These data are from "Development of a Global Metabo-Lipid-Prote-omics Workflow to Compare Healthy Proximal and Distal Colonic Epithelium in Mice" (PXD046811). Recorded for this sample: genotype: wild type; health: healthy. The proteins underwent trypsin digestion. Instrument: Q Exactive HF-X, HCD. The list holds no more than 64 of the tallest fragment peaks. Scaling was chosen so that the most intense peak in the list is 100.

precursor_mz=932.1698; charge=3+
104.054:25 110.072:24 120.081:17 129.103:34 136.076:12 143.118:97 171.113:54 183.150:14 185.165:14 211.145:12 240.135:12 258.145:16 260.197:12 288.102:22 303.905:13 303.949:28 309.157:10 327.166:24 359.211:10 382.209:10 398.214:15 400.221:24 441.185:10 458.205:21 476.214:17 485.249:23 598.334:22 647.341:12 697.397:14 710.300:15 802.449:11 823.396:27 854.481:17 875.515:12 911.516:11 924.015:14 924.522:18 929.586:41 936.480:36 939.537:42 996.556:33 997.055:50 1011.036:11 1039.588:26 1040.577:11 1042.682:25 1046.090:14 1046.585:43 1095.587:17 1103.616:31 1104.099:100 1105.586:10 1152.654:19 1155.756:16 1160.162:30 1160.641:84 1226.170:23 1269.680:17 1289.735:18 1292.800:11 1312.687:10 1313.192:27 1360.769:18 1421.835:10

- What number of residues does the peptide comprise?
  The peptide is 26 residues long.

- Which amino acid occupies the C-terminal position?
  K (lysine).

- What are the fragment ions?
  * 398.214 = y3 +HNK
* 485.249 = y4 +S
* 598.334 = y5 +L
* 697.397 = y6 +V
* 1039.588 = y9 +TQL
* 1152.654 = y10 +I
* 1289.735 = y11 +H
* 1360.769 = y12 +A
* 854.481 = y15++ +FSL
* 939.537 = y17++ +GL
* 996.556 = y18++ +N
* 1046.090 = y19++ +V
* 1103.616 = y20++ +D
* 1160.162 = y21++ +L
* 1312.687 = y24++ +SSM
* 171.113 = b2 +GI
* 258.145 = b3 +S
* 476.214 = b5 +SM
* 129.103 = y1-H2O
* 240.135 = b3-H2O
* 327.166 = b4-H2O
* 458.205 = b5-H2O
* 143.118 = a2
* 104.054 = Imm-M
* 110.072 = Imm-H
* 120.081 = Imm-F
* 997.055 = y18++ M+1
* 1313.192 = y24++ M+1

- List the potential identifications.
  * GISSMLDVNGLFSLAHITQLVLSHNK (99%)

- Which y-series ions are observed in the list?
  y3, y4, y5, y6, y9, y10, y11, y12, y15, y17, y18, y19, y20, y21 and y24.

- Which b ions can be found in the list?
  b2, b3 and b5.